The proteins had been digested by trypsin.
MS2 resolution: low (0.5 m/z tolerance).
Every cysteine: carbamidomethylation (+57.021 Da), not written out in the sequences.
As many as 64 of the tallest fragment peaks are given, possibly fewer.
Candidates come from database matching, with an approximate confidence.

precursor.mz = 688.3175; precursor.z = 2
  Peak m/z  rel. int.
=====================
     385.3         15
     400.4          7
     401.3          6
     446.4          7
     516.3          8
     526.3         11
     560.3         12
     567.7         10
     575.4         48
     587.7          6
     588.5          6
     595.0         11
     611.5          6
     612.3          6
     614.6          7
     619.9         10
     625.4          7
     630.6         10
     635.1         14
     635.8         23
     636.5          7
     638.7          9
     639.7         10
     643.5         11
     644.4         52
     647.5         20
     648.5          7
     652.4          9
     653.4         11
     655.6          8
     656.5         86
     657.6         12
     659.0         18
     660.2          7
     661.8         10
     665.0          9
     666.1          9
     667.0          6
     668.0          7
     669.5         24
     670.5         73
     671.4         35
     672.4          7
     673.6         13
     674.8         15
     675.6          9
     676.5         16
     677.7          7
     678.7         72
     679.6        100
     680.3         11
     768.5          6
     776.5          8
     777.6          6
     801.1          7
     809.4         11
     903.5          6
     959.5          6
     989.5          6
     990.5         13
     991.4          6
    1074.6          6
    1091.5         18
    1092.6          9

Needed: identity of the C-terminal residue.
Arginine (R).

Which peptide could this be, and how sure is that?
HM[+15.9949]TSGNTDDILR
How sure: near certain, 99%

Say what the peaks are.
516.3 (y4) | 619.9 (y11^2) | 644.4 (b6) | 679.6 (p-H2O^2) | 903.5 (y8) | 990.5 (y9) | 991.4 (y9 iso1) | 1074.6 (y10-NH3) | 1091.5 (y10) | 1092.6 (y10 iso1)

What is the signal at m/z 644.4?
The identity of the m/z 644.4 peak is b6: the first 6 residues (HMTSGN), charge 1+.